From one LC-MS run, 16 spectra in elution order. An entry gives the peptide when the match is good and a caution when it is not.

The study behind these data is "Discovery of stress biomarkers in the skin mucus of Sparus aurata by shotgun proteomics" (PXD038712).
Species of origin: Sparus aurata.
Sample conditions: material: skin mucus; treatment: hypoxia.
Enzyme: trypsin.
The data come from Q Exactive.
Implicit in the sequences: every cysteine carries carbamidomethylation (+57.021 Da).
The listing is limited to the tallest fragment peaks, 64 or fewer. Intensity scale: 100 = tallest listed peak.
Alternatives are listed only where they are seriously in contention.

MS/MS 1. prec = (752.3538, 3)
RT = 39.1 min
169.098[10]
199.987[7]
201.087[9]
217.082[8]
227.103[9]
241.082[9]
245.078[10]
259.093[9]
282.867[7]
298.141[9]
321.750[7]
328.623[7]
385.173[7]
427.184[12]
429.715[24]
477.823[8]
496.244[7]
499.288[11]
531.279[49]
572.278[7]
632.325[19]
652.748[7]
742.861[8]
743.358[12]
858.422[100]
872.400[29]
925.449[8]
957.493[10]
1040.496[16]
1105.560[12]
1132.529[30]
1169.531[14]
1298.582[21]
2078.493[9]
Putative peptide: KAEAVDEEPAEEVPETPASEK (confidence 90%)
Monoisotopic mass: 2254.0489 Da
Backbone bonds with an ion: 9 of 20
Order taken from the database: K1-V5, D6-E7, P9-A10, P14-E15, P17-K21
Annotated peaks: internal PA at 169.098; internal AE at 201.087; internal SE at 217.082; internal EP at 227.103; internal EE-H2O at 241.082; internal DE at 245.078; internal EE at 259.093; internal EPA at 298.141; internal PASE at 385.173; internal EEPA at 427.184; y8^2 at 429.715; internal PETPA at 496.244; b5 at 499.288; y5 at 531.279; y6 at 632.325; b7 at 743.358; y8 at 858.422; b8 at 872.400; y9 at 957.493; b10 at 1040.496; b11 at 1169.531; b12 at 1298.582

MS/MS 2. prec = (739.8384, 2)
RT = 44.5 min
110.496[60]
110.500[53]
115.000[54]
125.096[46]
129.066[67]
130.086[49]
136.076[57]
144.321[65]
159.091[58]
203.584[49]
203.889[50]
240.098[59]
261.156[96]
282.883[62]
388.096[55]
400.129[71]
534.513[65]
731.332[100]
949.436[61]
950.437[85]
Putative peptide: QQCLSSDNWVNK (confidence 60%)
Annotated peaks: y1-NH3 at 130.086; imm(W) at 159.091; b2-NH3 at 240.098; y2 at 261.156; b3-NH3 at 400.129; precursor-NH3^2 at 731.332; y8 at 949.436

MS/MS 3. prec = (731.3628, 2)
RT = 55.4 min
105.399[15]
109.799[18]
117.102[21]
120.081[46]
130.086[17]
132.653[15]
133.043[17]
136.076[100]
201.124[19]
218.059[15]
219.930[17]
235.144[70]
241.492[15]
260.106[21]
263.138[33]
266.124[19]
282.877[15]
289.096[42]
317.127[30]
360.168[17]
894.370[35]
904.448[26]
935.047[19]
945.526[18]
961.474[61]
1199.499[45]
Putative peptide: VCGAIGPCVSLNSK (confidence 90%)
Monoisotopic mass: 1460.7116 Da
Backbone bonds with an ion: 4 of 13
Order taken from the database: V1-C2, A4-I5, P7-K14
Annotated peaks: y1-NH3 at 130.086; imm(C(cam)) at 133.043; b2 at 260.106; internal CGA at 289.096; b3 at 317.127; y8 at 904.448; y9 at 961.474

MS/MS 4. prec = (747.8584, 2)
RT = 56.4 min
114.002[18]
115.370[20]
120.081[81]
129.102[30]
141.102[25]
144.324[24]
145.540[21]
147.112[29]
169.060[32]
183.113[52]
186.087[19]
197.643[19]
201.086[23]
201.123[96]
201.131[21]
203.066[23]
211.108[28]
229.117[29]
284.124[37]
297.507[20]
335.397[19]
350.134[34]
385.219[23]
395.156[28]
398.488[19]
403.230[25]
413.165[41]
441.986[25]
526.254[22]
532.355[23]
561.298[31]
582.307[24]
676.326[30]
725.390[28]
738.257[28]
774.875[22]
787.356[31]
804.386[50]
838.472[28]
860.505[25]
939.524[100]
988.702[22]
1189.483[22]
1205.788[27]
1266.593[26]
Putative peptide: EVSDFIQDSAQQK (confidence 99%)
Monoisotopic mass: 1493.6998 Da
Backbone bonds with an ion: 6 of 12
Order taken from the database: E1-V2, S3-I6, S9-A10
Annotated peaks: imm(F) at 120.081; y1-H2O at 129.102; y1 at 147.112; a2 at 201.123; b2-H2O at 211.108; b2 at 229.117; internal SDF at 350.134; y3-H2O at 385.219; y3 at 403.230; b4-H2O at 413.165; y5 at 561.298; y6 at 676.326; y7-NH3 at 787.356; y7 at 804.386; y11 at 1266.593

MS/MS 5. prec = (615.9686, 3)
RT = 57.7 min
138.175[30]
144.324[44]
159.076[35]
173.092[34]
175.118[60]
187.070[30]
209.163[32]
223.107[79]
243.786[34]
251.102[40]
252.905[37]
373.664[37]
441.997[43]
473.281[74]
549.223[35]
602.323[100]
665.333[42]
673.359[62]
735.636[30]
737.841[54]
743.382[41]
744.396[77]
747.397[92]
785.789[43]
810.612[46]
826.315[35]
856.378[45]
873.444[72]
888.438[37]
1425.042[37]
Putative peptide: DATDDRVTVEAAEAVQR (confidence 90%)
Monoisotopic mass: 1844.8864 Da
Backbone bonds with an ion: 7 of 16
Order taken from the database: D1-A2, T3-V9, A14-Q16
Annotated peaks: a2 at 159.076; y1 at 175.118; b2 at 187.070; y4 at 473.281; y5 at 602.323; y6 at 673.359; y7 at 744.396; b8-H2O at 856.378; y8 at 873.444

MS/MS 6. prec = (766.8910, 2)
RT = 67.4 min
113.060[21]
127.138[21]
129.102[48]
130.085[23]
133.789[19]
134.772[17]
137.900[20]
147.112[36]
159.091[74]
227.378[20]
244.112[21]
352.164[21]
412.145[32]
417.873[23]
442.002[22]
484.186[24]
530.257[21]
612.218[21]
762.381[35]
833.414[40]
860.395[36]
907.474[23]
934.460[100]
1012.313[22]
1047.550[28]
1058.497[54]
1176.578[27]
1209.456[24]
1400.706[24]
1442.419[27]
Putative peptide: VGQNSLTACGGDLLK (confidence 90%)
Monoisotopic mass: 1531.7664 Da
Backbone bonds with an ion: 5 of 14
Order taken from the database: V1-S5, C9-L14
Annotated peaks: a2 at 129.102; y1-NH3 at 130.085; y1 at 147.112; y7 at 762.381; y8 at 833.414; y9 at 934.460; y10 at 1047.550

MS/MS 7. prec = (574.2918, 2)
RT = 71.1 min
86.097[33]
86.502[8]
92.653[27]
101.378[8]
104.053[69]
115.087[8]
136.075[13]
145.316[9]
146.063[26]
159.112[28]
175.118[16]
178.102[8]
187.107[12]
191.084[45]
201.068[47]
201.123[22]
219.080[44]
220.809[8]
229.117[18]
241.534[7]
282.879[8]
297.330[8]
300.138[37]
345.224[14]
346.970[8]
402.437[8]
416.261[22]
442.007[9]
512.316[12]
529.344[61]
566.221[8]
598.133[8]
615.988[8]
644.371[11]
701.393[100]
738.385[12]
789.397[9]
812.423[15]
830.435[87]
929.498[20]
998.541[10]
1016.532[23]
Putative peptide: MSVEGDIAGLR (confidence 99%)
Monoisotopic mass: 1146.5703 Da
Backbone bonds with an ion: 9 of 10
Order taken from the database: G9-L10
Annotated peaks: imm(L/I) at 86.097; imm(M) at 104.053; internal SV-CO at 159.112; y1 at 175.118; internal SV at 187.107; a2 at 191.084; b2-H2O at 201.068; internal VE-CO at 201.123; b2 at 219.080; internal VE at 229.117; b3-H2O at 300.138; y3 at 345.224; y4 at 416.261; y5-NH3 at 512.316; y5 at 529.344; y6 at 644.371; y7 at 701.393; y8-H2O at 812.423; y8 at 830.435; y9 at 929.498; y10 at 1016.532

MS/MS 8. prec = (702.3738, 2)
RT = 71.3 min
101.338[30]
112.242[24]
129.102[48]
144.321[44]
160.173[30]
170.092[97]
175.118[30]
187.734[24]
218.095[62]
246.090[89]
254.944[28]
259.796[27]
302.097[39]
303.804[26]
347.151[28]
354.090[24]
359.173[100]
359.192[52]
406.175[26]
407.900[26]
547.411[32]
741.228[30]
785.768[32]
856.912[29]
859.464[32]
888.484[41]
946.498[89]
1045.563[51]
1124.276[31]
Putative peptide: NMLVSLMQKPDK (confidence 90%)
Monoisotopic mass: 1402.7312 Da
Backbone bonds with an ion: 5 of 11
Order taken from the database: N1-M2, L6-K9, P10-K12
Annotated peaks: y1-H2O at 129.102; a2 at 218.095; b2 at 246.090; b3 at 359.173; y3 at 359.192; y7 at 859.464; y8 at 946.498; b9 at 1045.563

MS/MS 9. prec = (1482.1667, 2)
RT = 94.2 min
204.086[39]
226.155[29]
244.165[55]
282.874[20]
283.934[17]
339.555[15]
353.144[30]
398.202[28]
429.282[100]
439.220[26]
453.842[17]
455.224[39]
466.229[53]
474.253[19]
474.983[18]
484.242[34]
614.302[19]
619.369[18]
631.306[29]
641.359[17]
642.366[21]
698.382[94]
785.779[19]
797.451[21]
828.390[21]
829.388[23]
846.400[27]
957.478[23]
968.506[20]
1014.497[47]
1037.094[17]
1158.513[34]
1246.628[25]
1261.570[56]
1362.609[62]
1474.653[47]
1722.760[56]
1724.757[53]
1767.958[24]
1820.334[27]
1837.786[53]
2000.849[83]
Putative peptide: EGTTLFNTVYDTCVTSCGCVGPDGKPK (confidence 90%)
Monoisotopic mass: 2962.3147 Da
Backbone bonds with an ion: 12 of 26
Order taken from the database: E1-V9, T12-V14, S16-C17, P22-D23, G24-K25, P26-K27
Annotated peaks: y2-H2O at 226.155; y2 at 244.165; internal PDGK at 398.202; y4 at 429.282; b5-H2O at 484.242; b6-H2O at 631.306; y6 at 641.359; y7 at 698.382; y8 at 797.451; b8-H2O at 846.400; y9 at 957.478; y10 at 1014.497; y12 at 1261.570; y13 at 1362.609; y16 at 1722.760; y17 at 1837.786; y18 at 2000.849

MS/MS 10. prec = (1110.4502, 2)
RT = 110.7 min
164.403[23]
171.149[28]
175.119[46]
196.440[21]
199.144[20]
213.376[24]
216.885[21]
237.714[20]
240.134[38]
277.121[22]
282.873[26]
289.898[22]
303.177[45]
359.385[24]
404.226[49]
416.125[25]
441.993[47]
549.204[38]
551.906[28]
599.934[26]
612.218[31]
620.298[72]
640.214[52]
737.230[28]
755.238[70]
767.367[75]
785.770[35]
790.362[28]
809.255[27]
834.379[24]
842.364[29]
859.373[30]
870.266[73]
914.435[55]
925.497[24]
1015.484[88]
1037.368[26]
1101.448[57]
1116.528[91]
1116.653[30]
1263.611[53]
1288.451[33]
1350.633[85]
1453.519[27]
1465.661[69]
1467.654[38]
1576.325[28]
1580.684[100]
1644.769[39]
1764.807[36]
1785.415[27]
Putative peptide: [-17.0265]-QSGSCHDDSFTTFFSETGAR (confidence 99%)
Monoisotopic mass: 2218.8862 Da
Backbone bonds with an ion: 13 of 19
Order taken from the database: Q1-C5, S15-E16, G18-A19
Annotated peaks: y1 at 175.119; y3 at 303.177; y4 at 404.226; a6 at 612.218; y6 at 620.298; b6 at 640.214; b7-H2O at 737.230; b7 at 755.238; y7 at 767.367; y15^2 at 859.373; b8 at 870.266; y8 at 914.435; y9 at 1015.484; precursor-H2O^2 at 1101.448; y10 at 1116.528; y11 at 1263.611; b12-H2O at 1288.451; y12 at 1350.633; b13 at 1453.519; y13 at 1465.661; y14 at 1580.684

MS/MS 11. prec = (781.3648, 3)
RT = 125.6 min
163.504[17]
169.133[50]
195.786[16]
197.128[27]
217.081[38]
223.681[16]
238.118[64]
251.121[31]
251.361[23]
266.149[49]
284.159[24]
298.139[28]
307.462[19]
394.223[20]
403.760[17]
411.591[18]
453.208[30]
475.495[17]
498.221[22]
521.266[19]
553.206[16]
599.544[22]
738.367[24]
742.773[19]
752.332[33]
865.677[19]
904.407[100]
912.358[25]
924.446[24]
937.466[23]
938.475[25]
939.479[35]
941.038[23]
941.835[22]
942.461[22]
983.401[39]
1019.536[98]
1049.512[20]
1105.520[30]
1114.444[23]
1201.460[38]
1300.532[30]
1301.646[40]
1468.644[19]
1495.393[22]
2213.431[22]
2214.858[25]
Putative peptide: SALDSLPSSAIVSMACCATGSTR (confidence 90%)
Monoisotopic mass: 2341.0712 Da
Backbone bonds with an ion: 7 of 22
Order taken from the database: S1-I11, C17-A18, T19-R23
Annotated peaks: y5 at 521.266; y7 at 752.332; y8 at 912.358; y9 at 983.401; y10 at 1114.444; y11 at 1201.460; y12 at 1300.532

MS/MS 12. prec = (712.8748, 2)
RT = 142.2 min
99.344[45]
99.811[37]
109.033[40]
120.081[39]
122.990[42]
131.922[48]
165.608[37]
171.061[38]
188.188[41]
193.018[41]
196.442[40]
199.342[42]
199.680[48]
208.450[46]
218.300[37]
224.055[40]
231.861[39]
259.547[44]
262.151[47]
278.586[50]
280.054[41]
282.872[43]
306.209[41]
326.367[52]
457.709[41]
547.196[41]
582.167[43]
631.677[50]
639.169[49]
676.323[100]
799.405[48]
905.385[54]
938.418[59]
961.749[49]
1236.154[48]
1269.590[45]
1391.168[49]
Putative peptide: LLFIFDGLDESR (confidence 75%); alternatively ILFIFDGLDESR (confidence 15%)
Leucine and isoleucine cannot be told apart here.
Annotated peaks (first sequence): imm(F) at 120.081; y2 at 262.151; y6 at 676.323; y8 at 938.418

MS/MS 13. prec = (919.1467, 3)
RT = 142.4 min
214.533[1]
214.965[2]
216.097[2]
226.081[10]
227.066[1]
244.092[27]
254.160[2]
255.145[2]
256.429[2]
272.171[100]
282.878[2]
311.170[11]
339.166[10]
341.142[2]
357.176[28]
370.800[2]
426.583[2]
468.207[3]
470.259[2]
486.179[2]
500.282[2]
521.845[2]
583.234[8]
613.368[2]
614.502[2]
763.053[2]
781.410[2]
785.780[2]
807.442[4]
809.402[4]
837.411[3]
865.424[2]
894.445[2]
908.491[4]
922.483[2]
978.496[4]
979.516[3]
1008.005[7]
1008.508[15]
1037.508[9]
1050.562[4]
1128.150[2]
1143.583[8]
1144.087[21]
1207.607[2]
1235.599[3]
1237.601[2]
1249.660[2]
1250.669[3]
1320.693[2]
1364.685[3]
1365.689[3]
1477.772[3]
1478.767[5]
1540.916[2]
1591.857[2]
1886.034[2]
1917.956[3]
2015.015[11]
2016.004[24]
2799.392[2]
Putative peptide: ENLLPPDSADLLLDAQAATGHIIDPR (confidence 99%)
Monoisotopic mass: 2754.4188 Da
Backbone bonds with an ion: 12 of 25
Order taken from the database: E1-N2, P5-L12, A15-Q16, G20-H21, I23-D24, P25-R26
Annotated peaks: a2 at 216.097; b2-H2O at 226.081; b2-NH3 at 227.066; b2 at 244.092; y2-H2O at 254.160; y2-NH3 at 255.145; y2 at 272.171; b3-H2O at 339.166; b3 at 357.176; internal PPDSA at 468.207; b4 at 470.259; internal PDSAD at 486.179; y4 at 500.282; internal PPDSAD at 583.234; y5 at 613.368; y7 at 807.442; y8 at 908.491; y10 at 1050.562; y22^2 at 1143.583; y22^2 iso1 at 1144.087; y12 at 1249.660; y12 iso1 at 1250.669; y13 at 1364.685; y13 iso1 at 1365.689; y14 at 1477.772; y14 iso1 at 1478.767

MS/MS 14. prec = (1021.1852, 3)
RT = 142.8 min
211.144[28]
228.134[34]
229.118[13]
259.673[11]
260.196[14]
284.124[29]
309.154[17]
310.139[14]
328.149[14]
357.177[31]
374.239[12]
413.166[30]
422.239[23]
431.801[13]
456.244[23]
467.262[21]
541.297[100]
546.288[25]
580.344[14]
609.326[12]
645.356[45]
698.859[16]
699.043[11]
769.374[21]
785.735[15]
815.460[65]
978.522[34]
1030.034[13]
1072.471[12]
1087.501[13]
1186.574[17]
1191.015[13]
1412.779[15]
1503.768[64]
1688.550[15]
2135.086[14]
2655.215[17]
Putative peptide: NIEVTTEPTEAPLYPADELYGIVGDNLK (confidence 90%)
Monoisotopic mass: 3060.5179 Da
Backbone bonds with an ion: 10 of 27
Order taken from the database: N1-I2, T5-Y14, P15-L19, G21-I22, G24-D25, L27-K28
Annotated peaks: internal PL at 211.144; b2 at 228.134; internal EV at 229.118; y2 at 260.196; internal PAD at 284.124; internal TEP-H2O at 310.139; internal TEP at 328.149; b3 at 357.177; y3 at 374.239; internal PADE at 413.166; b4 at 456.244; y5 at 546.288; internal PTEAPL at 609.326; y6 at 645.356; b7-H2O at 769.374; y8 at 815.460; y9 at 978.522; y14 at 1503.768

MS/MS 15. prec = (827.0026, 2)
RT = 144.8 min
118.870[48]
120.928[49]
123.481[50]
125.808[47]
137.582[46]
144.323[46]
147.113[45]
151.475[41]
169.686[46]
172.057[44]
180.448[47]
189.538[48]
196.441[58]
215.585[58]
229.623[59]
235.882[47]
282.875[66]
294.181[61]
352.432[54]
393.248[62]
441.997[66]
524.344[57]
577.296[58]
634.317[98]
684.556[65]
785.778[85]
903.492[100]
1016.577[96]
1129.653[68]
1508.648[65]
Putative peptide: LPLSIIIIGVGPADFK (confidence 90%)
Monoisotopic mass: 1651.9913 Da
Backbone bonds with an ion: 7 of 15
Order taken from the database: L1-I5, I8-V10, P12-D14
Annotated peaks: y1 at 147.113; y2 at 294.181; b4-H2O at 393.248; b5 at 524.344; y5 at 577.296; y6 at 634.317; y9 at 903.492; y10 at 1016.577; y11 at 1129.653

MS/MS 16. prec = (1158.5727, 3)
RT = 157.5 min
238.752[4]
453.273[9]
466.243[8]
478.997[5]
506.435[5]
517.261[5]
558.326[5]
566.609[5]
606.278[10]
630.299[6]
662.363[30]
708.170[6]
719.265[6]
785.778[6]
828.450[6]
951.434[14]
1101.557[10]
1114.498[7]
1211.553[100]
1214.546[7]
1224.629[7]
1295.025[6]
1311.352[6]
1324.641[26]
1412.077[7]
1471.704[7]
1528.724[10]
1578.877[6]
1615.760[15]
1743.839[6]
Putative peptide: DLFPLLECLSSVATALQSGFLPYCEPVYQR (confidence 90%)
Monoisotopic mass: 3472.7047 Da
Backbone bonds with an ion: 11 of 29
Order taken from the database: D1-E7, C8-L9, S10-Q17, C24-E25, P26-V27, Y28-R30
Annotated peaks: internal PLLE at 453.273; y3 at 466.243; y9^2 at 606.278; y5 at 662.363; b7 at 828.450; y7 at 951.434; b9 at 1101.557; y8 at 1114.498; y9 at 1211.553; y10 at 1324.641; y11 at 1471.704; y12 at 1528.724; y13 at 1615.760